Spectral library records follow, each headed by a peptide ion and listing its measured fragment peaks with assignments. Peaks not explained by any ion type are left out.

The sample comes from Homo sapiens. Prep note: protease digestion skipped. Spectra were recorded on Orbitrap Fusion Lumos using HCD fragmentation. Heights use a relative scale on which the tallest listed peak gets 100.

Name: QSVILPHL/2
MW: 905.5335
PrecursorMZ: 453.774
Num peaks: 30
110.071 18 Imm-H
132.102 5 y1
185.165 7 internal-VI-28
188.103 6 a2
198.087 13 b2-18
199.071 6 b2-17
199.180 4 internal-IL-28
207.124 7 internal-PH-28
213.160 4 internal-VI
216.098 13 b2
227.175 4 internal-IL
235.119 33 internal-PH
251.150 5 y2-18
269.161 56 y2
297.156 11 b3-18
298.140 3 b3-17
315.166 5 b3
348.203 13 y3-18
366.213 100 y3
379.221 13 b7-18^2+
388.226 11 b7^2+
410.239 16 b4-18
444.769 37 precursor-18^2+
461.286 4 y4-18
479.298 31 y4
523.324 30 b5-18
592.382 21 y5
620.376 12 b6-18
691.450 9 y6
778.480 4 y7
Certainty: 0.99

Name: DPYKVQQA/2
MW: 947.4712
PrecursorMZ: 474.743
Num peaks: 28
136.076 45 Imm-Y
185.092 100 a2
200.103 37 y2-18
201.087 44 y2-17
213.087 41 b2
218.113 23 y2
228.134 14 internal-VQ
292.165 14 internal-YK
328.161 12 y3-18
329.145 21 y3-17
366.190 9 b6^2+
376.150 20 b3
389.216 7 internal-PYK
408.716 58 y7-17^2+
417.229 33 y7^2+
428.212 16 y4-17
488.287 8 internal-PYKV
504.245 17 b4
519.294 9 internal-YKVQ
556.309 36 y5-17
573.336 28 y5
585.304 13 b5-18
603.314 24 b5
616.344 12 internal-PYKVQ
714.346 16 b6-17
719.372 57 y6-17
731.372 30 b6
736.399 59 y6
Certainty: 0.99